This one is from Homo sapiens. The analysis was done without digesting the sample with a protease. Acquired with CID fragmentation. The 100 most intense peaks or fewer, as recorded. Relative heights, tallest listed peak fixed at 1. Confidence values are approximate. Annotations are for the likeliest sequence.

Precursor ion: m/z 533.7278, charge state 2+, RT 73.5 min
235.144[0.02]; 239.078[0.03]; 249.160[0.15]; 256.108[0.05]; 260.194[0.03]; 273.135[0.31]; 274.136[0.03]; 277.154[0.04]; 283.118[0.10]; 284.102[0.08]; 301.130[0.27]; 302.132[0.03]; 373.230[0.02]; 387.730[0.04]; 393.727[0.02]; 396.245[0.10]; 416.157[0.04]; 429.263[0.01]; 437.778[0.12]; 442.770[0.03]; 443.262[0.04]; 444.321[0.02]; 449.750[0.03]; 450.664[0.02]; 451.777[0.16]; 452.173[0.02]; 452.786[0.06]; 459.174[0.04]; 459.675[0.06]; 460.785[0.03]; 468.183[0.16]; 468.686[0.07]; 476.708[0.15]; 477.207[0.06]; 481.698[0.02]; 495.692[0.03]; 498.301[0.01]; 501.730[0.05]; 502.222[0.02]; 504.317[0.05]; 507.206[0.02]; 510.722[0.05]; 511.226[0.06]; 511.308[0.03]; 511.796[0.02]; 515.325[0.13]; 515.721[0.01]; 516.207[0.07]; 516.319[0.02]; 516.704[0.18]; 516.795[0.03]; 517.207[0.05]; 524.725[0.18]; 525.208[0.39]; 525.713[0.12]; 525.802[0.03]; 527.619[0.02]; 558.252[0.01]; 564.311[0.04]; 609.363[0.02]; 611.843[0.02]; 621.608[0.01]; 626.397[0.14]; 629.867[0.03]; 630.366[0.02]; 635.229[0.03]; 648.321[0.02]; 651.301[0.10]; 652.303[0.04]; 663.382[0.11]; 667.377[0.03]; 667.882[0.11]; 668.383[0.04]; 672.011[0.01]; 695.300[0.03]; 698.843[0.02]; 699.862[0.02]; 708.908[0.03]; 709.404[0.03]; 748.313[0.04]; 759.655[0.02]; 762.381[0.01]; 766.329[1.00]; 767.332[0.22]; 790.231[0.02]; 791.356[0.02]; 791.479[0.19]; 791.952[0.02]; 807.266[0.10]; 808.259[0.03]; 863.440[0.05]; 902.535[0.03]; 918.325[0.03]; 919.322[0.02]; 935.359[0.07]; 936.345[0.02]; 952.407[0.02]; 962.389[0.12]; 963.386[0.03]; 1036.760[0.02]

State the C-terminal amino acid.
L/I, leucine or isoleucine.

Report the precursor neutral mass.
1065.441 Da, found by subtracting 1.00728 from the m/z and multiplying the difference by 2.

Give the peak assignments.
[(260.194, "y2"), (651.301, "y5"), (766.329, "y6"), (952.407, "y7"), (476.708, "y7²⁺"), (301.130, "b2"), (416.157, "b3"), (807.266, "b6"), (935.359, "b7"), (468.183, "b7²⁺"), (748.313, "y6-H2O"), (283.118, "b2-H2O"), (284.102, "b2-NH3"), (790.231, "b6-NH3"), (918.325, "b7-NH3"), (459.174, "b7-H2O²⁺"), (273.135, "a2"), (501.730, "p-CH4SO²⁺"), (524.725, "p-H2O²⁺"), (274.136, "a2 13C"), (302.132, "b2 13C"), (468.686, "b7²⁺ 13C"), (477.207, "y7²⁺ 13C"), (652.303, "y5 13C"), (767.332, "y6 13C"), (919.322, "b7-NH3 13C")]

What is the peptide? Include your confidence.
NWDDM[Oxidation]EKI
Certainty: 95%
Not ruled out: none close

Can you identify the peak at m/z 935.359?
That peak, m/z 935.359, is b7: the first 7 residues (NWDDMEK), charge 1+.